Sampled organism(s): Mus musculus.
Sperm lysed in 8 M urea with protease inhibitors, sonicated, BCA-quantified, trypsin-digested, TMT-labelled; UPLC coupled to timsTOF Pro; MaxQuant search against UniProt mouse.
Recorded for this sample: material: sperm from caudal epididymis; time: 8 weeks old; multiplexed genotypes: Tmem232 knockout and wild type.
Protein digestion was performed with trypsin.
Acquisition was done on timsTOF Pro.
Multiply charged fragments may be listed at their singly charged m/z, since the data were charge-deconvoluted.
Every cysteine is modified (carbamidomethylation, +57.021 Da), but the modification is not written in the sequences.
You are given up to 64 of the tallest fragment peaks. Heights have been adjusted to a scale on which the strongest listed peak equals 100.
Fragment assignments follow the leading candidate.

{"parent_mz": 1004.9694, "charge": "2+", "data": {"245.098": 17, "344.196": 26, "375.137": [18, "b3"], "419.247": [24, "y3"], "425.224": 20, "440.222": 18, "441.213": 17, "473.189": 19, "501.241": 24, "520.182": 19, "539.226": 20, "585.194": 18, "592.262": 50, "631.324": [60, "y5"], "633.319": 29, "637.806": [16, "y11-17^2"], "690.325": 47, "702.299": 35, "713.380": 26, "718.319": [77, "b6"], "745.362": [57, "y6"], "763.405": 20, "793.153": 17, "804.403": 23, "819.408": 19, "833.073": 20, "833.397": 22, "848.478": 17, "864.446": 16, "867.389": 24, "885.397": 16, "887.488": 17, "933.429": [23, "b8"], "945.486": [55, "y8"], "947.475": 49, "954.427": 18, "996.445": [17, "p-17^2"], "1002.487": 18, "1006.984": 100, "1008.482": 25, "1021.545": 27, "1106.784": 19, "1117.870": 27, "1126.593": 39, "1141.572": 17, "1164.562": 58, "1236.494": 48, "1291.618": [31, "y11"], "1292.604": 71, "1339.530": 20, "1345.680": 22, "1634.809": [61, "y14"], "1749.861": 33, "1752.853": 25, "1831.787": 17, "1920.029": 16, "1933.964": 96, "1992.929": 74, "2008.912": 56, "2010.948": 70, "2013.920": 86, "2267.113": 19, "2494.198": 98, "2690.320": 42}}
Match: MENPFVQSMLSNPDLMR [highly likely]
Modifications: none; Elemental formula: C85H137N23O27S3; Error: +1.3 ppm; Backbone bonds with an ion: 7 of 16; Peptide ends: one end was not made by the enzyme